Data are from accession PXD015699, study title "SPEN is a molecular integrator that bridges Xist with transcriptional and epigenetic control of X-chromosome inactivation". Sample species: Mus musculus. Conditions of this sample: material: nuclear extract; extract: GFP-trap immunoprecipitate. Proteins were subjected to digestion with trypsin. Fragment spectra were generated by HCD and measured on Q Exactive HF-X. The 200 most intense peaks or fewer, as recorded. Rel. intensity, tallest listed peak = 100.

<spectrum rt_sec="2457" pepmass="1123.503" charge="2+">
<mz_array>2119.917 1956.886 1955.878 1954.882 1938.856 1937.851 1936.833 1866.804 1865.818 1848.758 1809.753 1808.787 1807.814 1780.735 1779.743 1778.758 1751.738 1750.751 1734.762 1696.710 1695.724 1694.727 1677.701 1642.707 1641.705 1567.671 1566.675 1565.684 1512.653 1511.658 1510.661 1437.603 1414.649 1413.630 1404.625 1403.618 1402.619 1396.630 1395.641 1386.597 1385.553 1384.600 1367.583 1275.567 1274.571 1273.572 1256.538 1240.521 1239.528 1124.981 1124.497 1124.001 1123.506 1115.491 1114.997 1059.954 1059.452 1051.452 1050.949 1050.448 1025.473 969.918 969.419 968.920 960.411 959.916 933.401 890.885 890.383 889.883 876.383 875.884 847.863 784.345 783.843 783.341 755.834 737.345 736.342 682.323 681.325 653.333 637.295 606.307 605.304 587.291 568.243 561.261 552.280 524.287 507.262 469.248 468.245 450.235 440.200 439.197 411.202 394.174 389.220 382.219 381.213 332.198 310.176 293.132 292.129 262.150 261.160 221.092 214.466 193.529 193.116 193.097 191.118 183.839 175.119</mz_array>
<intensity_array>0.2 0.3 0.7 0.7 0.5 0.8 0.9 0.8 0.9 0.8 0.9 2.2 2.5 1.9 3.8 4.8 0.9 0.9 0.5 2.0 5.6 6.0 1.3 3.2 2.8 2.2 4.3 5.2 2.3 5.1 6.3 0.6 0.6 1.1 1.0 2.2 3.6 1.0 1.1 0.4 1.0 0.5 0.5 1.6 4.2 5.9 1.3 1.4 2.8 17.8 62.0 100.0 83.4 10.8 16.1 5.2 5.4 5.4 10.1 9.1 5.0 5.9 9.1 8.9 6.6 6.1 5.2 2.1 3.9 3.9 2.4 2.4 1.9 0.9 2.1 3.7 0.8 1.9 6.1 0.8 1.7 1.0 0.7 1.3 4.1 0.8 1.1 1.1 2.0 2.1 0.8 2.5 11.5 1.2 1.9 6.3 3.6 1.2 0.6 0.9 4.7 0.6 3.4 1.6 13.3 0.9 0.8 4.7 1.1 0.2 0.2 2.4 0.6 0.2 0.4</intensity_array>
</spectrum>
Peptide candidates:
- GYAFIEYEHERDMHSAYK, probability 99%
PTMs: none
Monoisotopic mass: 2244.9899 Da
Explained intensity: 89%
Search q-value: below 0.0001
Order not fixed by the main ion series: G1-Y2, H9-E10
Matched peaks:
a(2) 193.097
b(2) 221.092
int. FI 261.160
b(3) 292.129
b(3) isotope 293.132
y(2) 310.176
int. AFI 332.198
y(3) 381.213
y(3) isotope 382.219
a(4) 411.202
b(4) 439.197
b(4) isotope 440.200
y(4)-H2O 450.235
y(4) 468.245
y(4) isotope 469.248
a(5) 524.287
b(5) 552.280
y(5)-H2O 587.291
y(5) 605.304
y(5) isotope 606.307
y(10)++ 637.295
a(6) 653.333
b(6) 681.325
b(6) isotope 682.323
y(6) 736.342
y(6) isotope 737.345
b(12)++ 755.834
y(12)++ 783.341
y(12)++ isotope 783.843
y(12)++ 2nd isotope 784.345
y(13)++ 847.863
b(14)++ 889.883
b(14)++ isotope 890.383
b(14)++ 2nd isotope 890.885
b(15)++ 933.401
b(16)-H2O++ 959.916
b(16)-H2O++ isotope 960.411
b(16)++ 968.920
b(16)++ isotope 969.419
b(16)++ 2nd isotope 969.918
b(17)++ 1050.448
b(17)++ isotope 1050.949
b(17)++ 2nd isotope 1051.452
precursor-NH3++ 1114.997
precursor-NH3++ isotope 1115.491
precursor++ 1123.506
precursor++ isotope 1124.001
precursor++ 2nd isotope 1124.497
b(10) 1239.528
b(10) isotope 1240.521
y(10)-NH3 1256.538
y(10) 1273.572
y(10) isotope 1274.571
y(10) 2nd isotope 1275.567
y(11)-H2O 1384.600
b(11) 1395.641
y(11) 1402.619
y(11) isotope 1403.618
y(11) 2nd isotope 1404.625
b(12) 1510.661
b(12) isotope 1511.658
b(12) 2nd isotope 1512.653
y(12) 1565.684
y(12) isotope 1566.675
y(12) 2nd isotope 1567.671
b(13) 1641.705
b(13) isotope 1642.707
y(13)-NH3 1677.701
y(13) 1694.727
y(13) isotope 1695.724
b(14) 1778.758
y(14) 1807.814
b(15)-NH3 1848.758
b(16) 1936.833
b(16) isotope 1937.851
b(16) 2nd isotope 1938.856
y(15) 1954.882
y(15) isotope 1955.878
y(15) 2nd isotope 1956.886